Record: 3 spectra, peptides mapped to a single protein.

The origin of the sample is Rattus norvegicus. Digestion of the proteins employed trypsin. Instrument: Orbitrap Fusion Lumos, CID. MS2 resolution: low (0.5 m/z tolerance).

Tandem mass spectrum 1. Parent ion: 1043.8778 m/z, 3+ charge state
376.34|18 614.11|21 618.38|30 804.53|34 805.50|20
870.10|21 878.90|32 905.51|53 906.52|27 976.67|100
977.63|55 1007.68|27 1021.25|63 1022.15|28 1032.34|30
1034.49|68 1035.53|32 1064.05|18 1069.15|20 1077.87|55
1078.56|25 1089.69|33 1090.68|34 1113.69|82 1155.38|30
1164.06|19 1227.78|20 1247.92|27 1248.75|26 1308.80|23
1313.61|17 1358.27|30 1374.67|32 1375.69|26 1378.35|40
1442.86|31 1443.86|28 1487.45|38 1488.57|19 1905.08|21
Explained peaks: y1 = 376.34 | y9²⁺ = 614.11 | y3 = 618.38 | y5 = 804.53 | y5 M+1 = 805.50 | y14²⁺ = 878.90 | y6 = 905.51 | y6 M+1 = 906.52 | y7 = 976.67 | y7 M+1 = 977.63 | b16²⁺ = 1021.25 | b7 = 1034.49 | b7 M+1 = 1035.53 | b17²⁺ = 1077.87 | y8 = 1089.69 | b19²⁺ = 1164.06 | b21-H2O²⁺ = 1247.92 | b22²⁺ = 1313.61 | b10 = 1374.67 | b10 M+1 = 1375.69 | y11 = 1442.86 | y11 M+1 = 1443.86
Interpretation: [+229.1629]-WVC[+57.0215]TSGNPQDLTVTDHLATSVLEK[+229.1629]
Estimated confidence: confident

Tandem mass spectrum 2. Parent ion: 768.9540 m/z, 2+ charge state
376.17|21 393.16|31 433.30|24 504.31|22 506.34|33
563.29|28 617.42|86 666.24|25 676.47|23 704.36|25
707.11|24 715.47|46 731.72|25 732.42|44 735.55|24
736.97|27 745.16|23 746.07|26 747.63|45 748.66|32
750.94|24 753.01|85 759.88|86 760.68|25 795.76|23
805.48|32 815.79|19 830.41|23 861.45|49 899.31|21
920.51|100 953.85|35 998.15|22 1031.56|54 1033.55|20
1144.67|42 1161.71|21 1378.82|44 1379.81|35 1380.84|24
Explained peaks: y1 = 376.17 | b1 = 393.16 | y2 = 433.30 | y3 = 504.31 | b2 = 506.34 | b3 = 563.29 | y4 = 617.42 | b4 = 676.47 | y5 = 732.42 | p-H2O²⁺ = 759.88 | b5 = 805.48 | y6 = 861.45 | b6 = 920.51 | y8 = 1031.56 | b7 = 1033.55 | y9 = 1144.67 | b9 = 1161.71
Interpretation: [+229.1629]-YLGIEDLAGK[+229.1629]
Estimated confidence: confident

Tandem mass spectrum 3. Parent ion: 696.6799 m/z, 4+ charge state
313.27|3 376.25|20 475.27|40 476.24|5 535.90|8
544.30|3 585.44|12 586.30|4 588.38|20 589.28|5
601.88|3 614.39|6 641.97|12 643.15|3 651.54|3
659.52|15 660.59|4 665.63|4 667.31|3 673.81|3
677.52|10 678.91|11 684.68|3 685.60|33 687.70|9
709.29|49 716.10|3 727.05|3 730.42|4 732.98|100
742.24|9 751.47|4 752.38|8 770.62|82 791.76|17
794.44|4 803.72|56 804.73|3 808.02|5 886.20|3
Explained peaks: y1 = 376.25 | y2 = 475.27 | y2 M+1 = 476.24 | y6²⁺ = 544.30 | b10²⁺ = 585.44 | y3 = 588.38 | y3 M+1 = 589.28 | y7²⁺ = 601.88 | b11²⁺ = 641.97 | y8²⁺ = 651.54 | y4 = 659.52 | y4 M+1 = 660.59 | b12²⁺ = 677.52 | y5 = 730.42 | b13-H2O²⁺ = 732.98 | b13²⁺ = 742.24 | y10²⁺ = 751.47 | b14²⁺ = 791.76 | y11²⁺ = 808.02 | y13²⁺ = 886.20
Interpretation: [+229.1629]-AAVIVGC[+57.0215]IGVIAEVDK[+229.1629]AALVK[+229.1629]
Estimated confidence: confident

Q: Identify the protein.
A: Urocanate hydratase (Uroc1, D3ZIC2).

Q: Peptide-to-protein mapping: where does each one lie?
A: YLGIEDLAGK (233-242), AAVIVGCIGVIAEVDKAALVK (259-279), WVCTSGNPQDLTVTDHLATSVLEK (451-474).

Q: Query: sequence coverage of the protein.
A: 8% of the protein: 55 of 676 residues.